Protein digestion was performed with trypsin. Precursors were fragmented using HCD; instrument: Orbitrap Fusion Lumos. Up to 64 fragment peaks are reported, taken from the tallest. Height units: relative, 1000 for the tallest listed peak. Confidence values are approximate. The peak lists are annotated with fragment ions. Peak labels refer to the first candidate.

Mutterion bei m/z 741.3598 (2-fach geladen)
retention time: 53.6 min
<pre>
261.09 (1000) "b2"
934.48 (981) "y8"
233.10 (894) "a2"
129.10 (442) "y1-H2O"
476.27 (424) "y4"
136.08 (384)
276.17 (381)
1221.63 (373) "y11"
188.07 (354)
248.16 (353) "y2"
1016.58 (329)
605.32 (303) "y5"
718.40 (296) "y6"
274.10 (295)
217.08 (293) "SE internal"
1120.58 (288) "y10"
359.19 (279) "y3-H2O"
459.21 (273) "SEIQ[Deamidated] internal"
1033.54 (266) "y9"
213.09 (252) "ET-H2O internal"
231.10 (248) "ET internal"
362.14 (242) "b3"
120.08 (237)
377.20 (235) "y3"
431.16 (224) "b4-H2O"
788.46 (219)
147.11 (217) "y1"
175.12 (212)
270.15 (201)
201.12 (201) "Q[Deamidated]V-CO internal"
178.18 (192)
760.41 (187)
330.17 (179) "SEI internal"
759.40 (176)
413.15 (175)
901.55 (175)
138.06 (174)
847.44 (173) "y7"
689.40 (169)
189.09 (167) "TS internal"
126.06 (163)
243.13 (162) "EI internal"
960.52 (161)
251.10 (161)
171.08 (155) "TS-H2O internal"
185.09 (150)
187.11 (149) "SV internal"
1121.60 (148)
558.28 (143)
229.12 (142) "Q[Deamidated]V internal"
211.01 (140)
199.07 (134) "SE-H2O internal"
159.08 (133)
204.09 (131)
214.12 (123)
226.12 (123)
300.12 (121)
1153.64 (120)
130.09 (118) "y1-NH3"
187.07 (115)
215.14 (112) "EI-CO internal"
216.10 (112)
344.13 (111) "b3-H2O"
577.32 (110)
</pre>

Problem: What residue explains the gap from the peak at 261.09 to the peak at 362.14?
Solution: Spacing 101.05 -> threonine (T), residue mass 101.05.

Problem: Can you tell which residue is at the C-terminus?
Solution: The residue is lysine (K).

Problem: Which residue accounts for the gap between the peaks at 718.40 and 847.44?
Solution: The gap is 129.04, which matches glutamate (E), residue mass 129.04.

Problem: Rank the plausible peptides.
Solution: {"METSVSEIQ[Deamidated]VETK": "confident, 99%"}

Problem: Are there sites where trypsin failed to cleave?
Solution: Count: 0.

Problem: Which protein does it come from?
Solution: A-kinase anchor protein 5 (Akap5, D3YVF0, Mus musculus), residues 1 to 13.

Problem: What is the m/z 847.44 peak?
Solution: m/z 847.44 represents y7, namely the last 7 residues (EIQVETK), charge 1+.